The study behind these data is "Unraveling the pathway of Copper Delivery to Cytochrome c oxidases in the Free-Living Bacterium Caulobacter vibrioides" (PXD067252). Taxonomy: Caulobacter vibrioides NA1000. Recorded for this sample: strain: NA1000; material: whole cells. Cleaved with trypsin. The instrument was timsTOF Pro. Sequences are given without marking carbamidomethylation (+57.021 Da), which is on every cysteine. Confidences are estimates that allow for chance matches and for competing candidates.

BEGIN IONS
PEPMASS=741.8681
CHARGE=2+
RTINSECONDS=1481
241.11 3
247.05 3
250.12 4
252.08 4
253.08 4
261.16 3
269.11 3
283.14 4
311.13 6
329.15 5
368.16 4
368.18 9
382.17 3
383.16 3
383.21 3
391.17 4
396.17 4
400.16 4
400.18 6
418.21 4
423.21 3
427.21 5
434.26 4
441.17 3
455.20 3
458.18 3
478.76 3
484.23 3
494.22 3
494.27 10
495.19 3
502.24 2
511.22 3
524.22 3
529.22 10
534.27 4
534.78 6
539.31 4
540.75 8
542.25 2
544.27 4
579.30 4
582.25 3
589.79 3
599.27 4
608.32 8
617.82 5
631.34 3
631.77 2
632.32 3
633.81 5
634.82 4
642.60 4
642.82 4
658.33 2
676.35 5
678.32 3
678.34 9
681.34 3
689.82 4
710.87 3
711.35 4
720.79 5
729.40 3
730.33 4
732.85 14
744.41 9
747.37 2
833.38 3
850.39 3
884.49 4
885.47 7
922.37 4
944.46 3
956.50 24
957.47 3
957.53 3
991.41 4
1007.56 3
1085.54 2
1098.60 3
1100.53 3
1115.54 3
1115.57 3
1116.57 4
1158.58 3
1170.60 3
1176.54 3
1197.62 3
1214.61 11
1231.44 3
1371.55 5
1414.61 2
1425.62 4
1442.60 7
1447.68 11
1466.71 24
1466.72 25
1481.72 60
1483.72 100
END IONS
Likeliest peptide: MHVSGSPFTVAHGR (confidence 90%)
Mods: none
Elemental formula: C64H99N21O18S
Calculated mass: 1481.7198 Da
Precursor mass error: +1.3 ppm
Intensity explained: 13%
Backbone bonds with an ion: 6 of 13
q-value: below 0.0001
Protein match: Response regulator PleD (pleD, B8GZM2)
Position in protein: 393-406
Precursor neutral mass: 1481.722 Da
Order taken from the database: G5-S6, P7-T9, V10-R14
Peak assignments:
241.11 a2
269.11 b2
368.18 b3
423.21 y4-NH3
427.21 a4
455.20 b4
494.22 b5-H2O
539.31 y5
599.27 b6
676.35 y13^2+
678.32 b7-H2O
732.85 p-H2O^2+
884.49 y8
1115.57 y11
1116.57 y11 M+1
1197.62 y12-NH3
1214.61 y12
Probable second peptide in the scan: EAQAEPDLHGVYR, 2+, precursor 742.86. Ions: b3 329.15, b4 400.18, y5 631.34, y8 956.50, y9 1085.54